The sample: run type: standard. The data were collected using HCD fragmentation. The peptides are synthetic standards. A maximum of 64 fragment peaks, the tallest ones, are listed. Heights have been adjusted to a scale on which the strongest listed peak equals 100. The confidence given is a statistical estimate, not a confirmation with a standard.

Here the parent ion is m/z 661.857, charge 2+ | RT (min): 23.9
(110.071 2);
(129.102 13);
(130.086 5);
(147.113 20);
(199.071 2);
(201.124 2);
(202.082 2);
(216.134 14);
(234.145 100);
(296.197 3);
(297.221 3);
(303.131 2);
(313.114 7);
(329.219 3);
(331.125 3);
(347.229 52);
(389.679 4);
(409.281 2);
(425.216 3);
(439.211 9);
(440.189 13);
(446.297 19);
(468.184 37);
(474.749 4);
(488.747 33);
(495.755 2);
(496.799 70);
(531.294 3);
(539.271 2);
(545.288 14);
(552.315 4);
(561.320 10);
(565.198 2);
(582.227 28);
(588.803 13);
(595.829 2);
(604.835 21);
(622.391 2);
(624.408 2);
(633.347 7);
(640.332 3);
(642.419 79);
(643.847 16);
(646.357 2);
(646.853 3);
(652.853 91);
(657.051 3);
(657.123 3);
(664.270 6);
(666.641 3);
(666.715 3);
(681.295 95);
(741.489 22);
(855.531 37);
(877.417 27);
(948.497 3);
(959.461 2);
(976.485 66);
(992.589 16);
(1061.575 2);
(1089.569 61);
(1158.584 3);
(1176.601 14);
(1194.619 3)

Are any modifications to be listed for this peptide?
None.

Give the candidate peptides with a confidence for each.
GGSEHNVPVVISK, 0.99

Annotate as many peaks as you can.
y1 147.11; y2 234.15; y3 347.23; y4 446.30; y6 642.42; y7 741.49; y8 855.53; y9 992.59; y9²⁺ 496.80; y10²⁺ 561.32; y11²⁺ 604.84; y12²⁺ 633.35; b3 202.08; b4 331.13; b5 468.18; b6 582.23; b7 681.30; b8²⁺ 389.68; b9 877.42; b9²⁺ 439.21; b10 976.49; b10²⁺ 488.75; b11 1089.57; b11²⁺ 545.29; b12 1176.60; b12²⁺ 588.80; y1-H2O 129.10; y1-NH3 130.09; y2-H2O 216.13; y3-H2O 329.22; y6-H2O 624.41; y10-H2O²⁺ 552.32; y11-H2O²⁺ 595.83; b4-H2O 313.11; b6-NH3 565.20; b7-NH3 664.27; b10-NH3 959.46; b12-H2O 1158.58; a4 303.13; a5 440.19; a11 1061.58; precursor-H2O²⁺ 652.85; int. IS 201.12; int. VPV 296.20; int. PVVI 409.28; immonium H 110.07